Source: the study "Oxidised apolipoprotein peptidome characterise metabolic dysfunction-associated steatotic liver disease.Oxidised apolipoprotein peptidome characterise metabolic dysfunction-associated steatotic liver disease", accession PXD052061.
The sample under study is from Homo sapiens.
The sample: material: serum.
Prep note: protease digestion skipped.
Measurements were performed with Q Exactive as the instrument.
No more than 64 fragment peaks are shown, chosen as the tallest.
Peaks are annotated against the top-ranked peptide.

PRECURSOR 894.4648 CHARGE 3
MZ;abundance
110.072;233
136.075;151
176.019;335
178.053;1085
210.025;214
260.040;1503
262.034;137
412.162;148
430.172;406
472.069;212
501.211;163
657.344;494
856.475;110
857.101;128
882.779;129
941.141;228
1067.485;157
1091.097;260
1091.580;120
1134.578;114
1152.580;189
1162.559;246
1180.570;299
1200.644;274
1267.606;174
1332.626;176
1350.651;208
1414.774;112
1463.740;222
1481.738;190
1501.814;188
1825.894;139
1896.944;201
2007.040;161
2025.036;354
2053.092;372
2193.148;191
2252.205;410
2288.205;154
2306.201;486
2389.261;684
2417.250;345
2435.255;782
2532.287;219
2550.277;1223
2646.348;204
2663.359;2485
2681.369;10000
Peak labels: 110.072 = imm H, 136.075 = imm Y, 412.162 = b3-H2O, 430.172 = b3, 501.211 = b4, 657.344 = y6, 856.475 = y8, 1067.485 = b9, 1091.097 = y20++, 1152.580 = a10, 1162.559 = b10-H2O, 1180.570 = b10, 1200.644 = y11, 1267.606 = b11, 1350.651 = b12-H2O, 1414.774 = y13, 1463.740 = b13-H2O, 1481.738 = b13, 1501.814 = y14, 1825.894 = b16, 1896.944 = b17, 2007.040 = b18-H2O, 2025.036 = b18, 2053.092 = y19, 2193.148 = b20, 2252.205 = y21, 2288.205 = b21-H2O, 2306.201 = b21, 2389.261 = y22, 2417.250 = b22-H2O, 2435.255 = b22, 2532.287 = b23-H2O, 2550.277 = b23, 2681.369 = precursor
Interpretation: EYHAKATEHLSTLSEKAKPALEDL
Conf.: 0.99
Chemical formula: C118H189N31O40
Intensity explained: 74%
Cleavages seen: 15 of 23
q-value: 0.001
Protein's organism: Homo sapiens